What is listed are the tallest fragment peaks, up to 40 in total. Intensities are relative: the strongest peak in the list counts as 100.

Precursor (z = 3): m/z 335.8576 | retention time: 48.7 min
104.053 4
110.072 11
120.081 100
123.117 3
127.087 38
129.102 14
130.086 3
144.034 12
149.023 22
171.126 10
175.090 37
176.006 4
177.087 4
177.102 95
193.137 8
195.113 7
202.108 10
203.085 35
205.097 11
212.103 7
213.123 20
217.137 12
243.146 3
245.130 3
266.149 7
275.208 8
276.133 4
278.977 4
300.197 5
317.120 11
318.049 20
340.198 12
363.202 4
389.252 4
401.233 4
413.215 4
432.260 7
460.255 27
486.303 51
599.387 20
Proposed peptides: {"GFAMLPNKK": "99%"}
Calculated mass: 1004.5477 Da
Mass error: +3.2 ppm
Matched intensity: 65%
Bonds covered: 6 of 8
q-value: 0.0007
Source protein: Vitamin K-dependent protein S (Pros1, Q08761)
Explained peaks:
* 120.081 = F immonium
* 177.102 = a2
* 486.303 = y4
* 175.090 = internal AM-CO
* 203.085 = internal AM
* 599.387 = y5
* 129.102 = y1-H2O
* 217.137 = internal ML-CO
* 340.198 = internal PNK
* 205.097 = b2
* 275.208 = y2
* 212.103 = internal PN
* 300.197 = y5²⁺
* 401.233 = y7²⁺
* 276.133 = b3
* 104.053 = M immonium
* 389.252 = y3
* 130.086 = y1-NH3
* 245.130 = internal ML
* 243.146 = internal NK

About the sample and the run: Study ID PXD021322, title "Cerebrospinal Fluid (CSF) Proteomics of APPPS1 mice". Taxonomy: Mus musculus. Conditions of this sample: material: cerebrospinal fluid; time: adult. Cleavage enzyme: trypsin. Instrument used: Q Exactive. Fragmentation used: HCD.